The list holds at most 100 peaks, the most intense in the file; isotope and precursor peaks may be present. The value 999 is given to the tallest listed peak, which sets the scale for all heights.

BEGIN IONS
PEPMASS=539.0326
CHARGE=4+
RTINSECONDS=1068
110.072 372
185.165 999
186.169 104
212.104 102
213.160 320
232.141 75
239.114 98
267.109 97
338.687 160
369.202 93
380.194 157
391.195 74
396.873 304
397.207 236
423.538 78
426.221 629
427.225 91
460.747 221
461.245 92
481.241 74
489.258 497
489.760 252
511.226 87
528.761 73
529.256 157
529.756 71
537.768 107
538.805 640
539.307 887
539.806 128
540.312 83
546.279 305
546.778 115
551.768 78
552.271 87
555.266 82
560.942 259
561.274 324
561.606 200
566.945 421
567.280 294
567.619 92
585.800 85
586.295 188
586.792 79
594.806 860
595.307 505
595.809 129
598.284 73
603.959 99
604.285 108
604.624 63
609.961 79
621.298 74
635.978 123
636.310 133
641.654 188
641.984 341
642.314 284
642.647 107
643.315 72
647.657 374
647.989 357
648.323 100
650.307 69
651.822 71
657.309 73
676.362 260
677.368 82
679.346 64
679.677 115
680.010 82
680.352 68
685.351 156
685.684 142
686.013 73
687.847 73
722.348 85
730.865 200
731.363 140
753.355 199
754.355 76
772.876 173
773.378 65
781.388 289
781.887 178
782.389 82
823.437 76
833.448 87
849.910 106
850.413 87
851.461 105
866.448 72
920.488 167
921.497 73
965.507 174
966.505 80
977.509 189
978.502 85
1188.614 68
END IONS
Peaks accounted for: H immonium 110.072, a2 185.165, a2 isotope 186.169, int. NP 212.104, b2 213.160, y2 232.141, int. HT 239.114, int. EH 267.109, y6^2 338.687, y3 369.202, int. LEH 380.194, y11^3 396.873, y11^3 isotope 397.207, y4 426.221, y4 isotope 427.225, y8^2 460.747, y8^2 isotope 461.245, int. LEHT 481.241, y9^2 489.258, y9^2 isotope 489.760, y10^2 546.279, y10^2 isotope 546.778, y16^3 566.945, y16^3 isotope 567.280, y16^3 2nd isotope 567.619, y11-17^2 586.295, y11-17^2 isotope 586.792, y11^2 594.806, y11^2 isotope 595.307, y11^2 2nd isotope 595.809, y17^3 609.961, y18^3 647.657, y18^3 isotope 647.989, y18^3 2nd isotope 648.323, int. PNGPFH 650.307, y12^2 651.822, y6 676.362, y6 isotope 677.368, y19^3 685.351, y19^3 isotope 685.684, y19^3 2nd isotope 686.013, y14-17^2 722.348, y14^2 730.865, y14^2 isotope 731.363, y15-17^2 772.876, y15-17^2 isotope 773.378, y15^2 781.388, y15^2 isotope 781.887, y15^2 2nd isotope 782.389, y7 823.437, b8-18 833.448, y16^2 849.910, y16^2 isotope 850.413, b8 851.461, y8 920.488, y8 isotope 921.497, b9 965.507, b9 isotope 966.505, y9 977.509, y11 1188.614
Proposed peptide: VILEHTSANPNGPFHIGHGR 99%
Formula: C95H145N31O27 | Monoisotopic mass: 2152.0926 Da | Precursor error: +4.0 ppm | Bond coverage: 16 of 19 | From protein: Arginine--tRNA ligase (argS, Q6LYG5) | Location: 114-133 | Taxon: Methanococcus maripaludis

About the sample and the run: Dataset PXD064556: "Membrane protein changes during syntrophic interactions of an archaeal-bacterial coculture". The study's record names Nitratidesulfovibrio vulgaris str. Hildenborough and Methanococcus maripaludis S2. Sample conditions: treatment: monoculture; material: whole cells; medium: CCMA medium, anaerobic, 37 °C; time: stationary phase. The protease used was trypsin. The peptide ions were fragmented by HCD; the mass spectrometer was Orbitrap Exploris 480.